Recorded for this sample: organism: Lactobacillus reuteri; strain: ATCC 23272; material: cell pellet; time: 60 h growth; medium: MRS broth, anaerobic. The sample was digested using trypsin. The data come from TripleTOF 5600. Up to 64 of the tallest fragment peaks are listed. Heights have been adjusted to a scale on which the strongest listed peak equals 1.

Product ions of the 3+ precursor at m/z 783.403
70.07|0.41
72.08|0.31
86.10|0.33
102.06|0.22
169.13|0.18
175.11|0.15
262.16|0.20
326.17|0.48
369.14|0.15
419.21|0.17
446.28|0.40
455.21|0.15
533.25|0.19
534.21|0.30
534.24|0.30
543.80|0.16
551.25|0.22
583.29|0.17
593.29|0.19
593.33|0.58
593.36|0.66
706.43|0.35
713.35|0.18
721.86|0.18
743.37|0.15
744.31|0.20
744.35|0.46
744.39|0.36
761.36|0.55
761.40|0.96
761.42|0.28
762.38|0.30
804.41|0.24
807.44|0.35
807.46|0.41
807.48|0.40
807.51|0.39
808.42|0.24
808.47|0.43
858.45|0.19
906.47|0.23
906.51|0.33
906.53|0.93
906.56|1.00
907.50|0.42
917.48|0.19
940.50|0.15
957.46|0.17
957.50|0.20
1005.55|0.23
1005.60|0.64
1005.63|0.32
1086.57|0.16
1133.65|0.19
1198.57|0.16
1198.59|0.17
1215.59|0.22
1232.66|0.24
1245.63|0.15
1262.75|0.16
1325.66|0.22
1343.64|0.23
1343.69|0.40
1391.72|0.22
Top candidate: QGLHDPLPVEEQVVTLFALSR (confidence 99%)
Mods: none
Elemental formula: C106H170N28O32
Calculated monoisotopic mass: 2347.2536 Da
Share of listed intensity explained: 53%
Protein: ATP synthase subunit alpha (atpA, A5VIQ9)
Order not fixed by the main ion series: Q1-D5, P6-L7, A18-L19
Ion assignments:
70.07 → imm P
72.08 → imm V
86.10 → imm L/I
102.06 → imm E
175.11 → y_1
262.16 → y_2
419.21 → b_4-NH3
446.28 → y_4
455.21 → int PVEE
533.25 → b_5-H2O
534.24 → b_5-NH3
543.80 → b_10++
551.25 → b_5
593.33 → y_5
706.43 → y_6
713.35 → b_13-NH3++
721.86 → b_13++
743.37 → b_7-H2O
744.39 → b_7-NH3
761.40 → b_7
762.38 → b_14-H2O++
807.48 → y_7
858.45 → b_8
906.53 → y_8
940.50 → b_9-NH3
957.50 → b_9
1005.60 → y_9
1086.57 → b_10
1133.65 → y_10
1198.57 → b_11-NH3
1215.59 → b_11
1245.63 → y_11-NH3
1262.75 → y_11
1325.66 → b_12-H2O
1343.64 → b_12
1391.72 → y_12